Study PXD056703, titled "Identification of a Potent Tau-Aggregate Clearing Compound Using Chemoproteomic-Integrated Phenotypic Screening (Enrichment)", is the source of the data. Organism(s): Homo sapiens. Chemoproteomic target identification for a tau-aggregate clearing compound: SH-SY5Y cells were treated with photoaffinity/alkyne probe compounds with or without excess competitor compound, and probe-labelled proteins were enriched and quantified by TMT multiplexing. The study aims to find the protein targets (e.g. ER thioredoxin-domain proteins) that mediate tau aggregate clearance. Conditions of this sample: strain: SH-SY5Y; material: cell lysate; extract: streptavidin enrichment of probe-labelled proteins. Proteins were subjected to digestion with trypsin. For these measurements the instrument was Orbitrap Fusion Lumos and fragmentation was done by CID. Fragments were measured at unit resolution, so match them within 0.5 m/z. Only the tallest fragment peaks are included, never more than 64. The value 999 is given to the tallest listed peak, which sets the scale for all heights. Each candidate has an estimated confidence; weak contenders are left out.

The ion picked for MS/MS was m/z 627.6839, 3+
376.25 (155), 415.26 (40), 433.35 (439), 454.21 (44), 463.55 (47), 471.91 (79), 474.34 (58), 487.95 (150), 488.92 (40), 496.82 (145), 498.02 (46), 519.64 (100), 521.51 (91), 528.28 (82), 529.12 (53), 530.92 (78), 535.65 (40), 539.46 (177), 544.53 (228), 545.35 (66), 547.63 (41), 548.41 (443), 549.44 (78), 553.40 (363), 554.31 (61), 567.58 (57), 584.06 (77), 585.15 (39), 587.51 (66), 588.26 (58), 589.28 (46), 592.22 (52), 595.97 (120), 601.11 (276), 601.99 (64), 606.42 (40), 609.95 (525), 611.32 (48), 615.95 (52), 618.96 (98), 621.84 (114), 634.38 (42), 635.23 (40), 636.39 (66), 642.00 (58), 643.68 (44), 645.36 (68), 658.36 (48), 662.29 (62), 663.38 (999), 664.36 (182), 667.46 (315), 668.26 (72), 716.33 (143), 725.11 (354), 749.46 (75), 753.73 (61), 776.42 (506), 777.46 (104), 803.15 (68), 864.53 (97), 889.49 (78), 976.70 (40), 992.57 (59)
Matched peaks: y1+ (376.25), y2+ (433.35), y3+ (548.41), y4+ (663.38), y5+ (776.42), y6+ (889.49), y10++ (803.15), b3+ (634.38), b4+ (749.46), b5+ (864.53), b6+ (992.57), b6++ (496.82), b7++ (553.40), b8++ (609.95), b9++ (667.46), b10++ (725.11), y4-H2O+ (645.36), b6-H2O++ (487.95), b7-H2O++ (544.53), b8-H2O++ (601.11), a3+ (606.42), precursor-H2O+++ (621.84), y3+ isotope (549.44), y4+ isotope (664.36), y5+ isotope (777.46)
Putative peptide: LYK(+229.16)DDQLLDDGK(+229.16) 99%
Mods: a TMT 6/10/11-plex tag on K3 and a TMT 6/10/11-plex tag on K12 | Elemental formula: C78[13C]8H139N17[15N]2O27 | Theoretical neutral mass: 1880.0297 Da | Error: +0.1 ppm | Intensity explained: 70% | Organism: Homo sapiens | Neutral mass: 1880.030 Da | Order not shown by the fragments: L1-Y2